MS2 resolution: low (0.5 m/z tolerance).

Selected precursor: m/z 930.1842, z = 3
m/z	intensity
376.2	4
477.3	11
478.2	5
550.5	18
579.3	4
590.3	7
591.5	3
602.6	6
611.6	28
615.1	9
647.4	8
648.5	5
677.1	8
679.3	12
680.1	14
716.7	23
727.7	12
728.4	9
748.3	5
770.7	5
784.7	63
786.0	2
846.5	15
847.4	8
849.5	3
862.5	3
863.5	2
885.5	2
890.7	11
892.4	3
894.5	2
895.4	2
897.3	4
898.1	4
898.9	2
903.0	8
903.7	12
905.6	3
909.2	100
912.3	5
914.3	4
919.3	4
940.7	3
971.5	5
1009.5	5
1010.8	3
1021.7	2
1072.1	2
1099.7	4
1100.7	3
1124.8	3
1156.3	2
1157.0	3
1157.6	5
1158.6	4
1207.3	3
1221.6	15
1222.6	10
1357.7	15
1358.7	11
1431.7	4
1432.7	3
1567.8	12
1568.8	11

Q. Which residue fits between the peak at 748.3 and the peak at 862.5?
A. The match is asparagine (N): gap 114.2, residue mass 114.0.

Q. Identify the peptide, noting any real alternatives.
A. [TMT6plex]-K[TMT6plex]LLNGDEEPLPDM[Oxidation]NTGITK[TMT6plex]
Conf.: confident

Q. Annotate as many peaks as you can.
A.
y1 376.2
y2 477.3
y3 590.3
y4 647.4
y5 748.3
y6 862.5
y7 1009.5
y9 1221.6
y9++ 611.6
y11 1431.7
y11++ 716.7
y14++ 903.0
b6 1099.7
b6++ 550.5
b7++ 615.1
b8 1357.7
b8++ 679.3
b9++ 727.7
b10 1567.8
b10++ 784.7
b12++ 890.7
y2 M+1 478.2
y3 M+1 591.5
b6 M+1 1100.7
y9 M+1 1222.6
b8 M+1 1358.7
y11 M+1 1432.7
b10 M+1 1568.8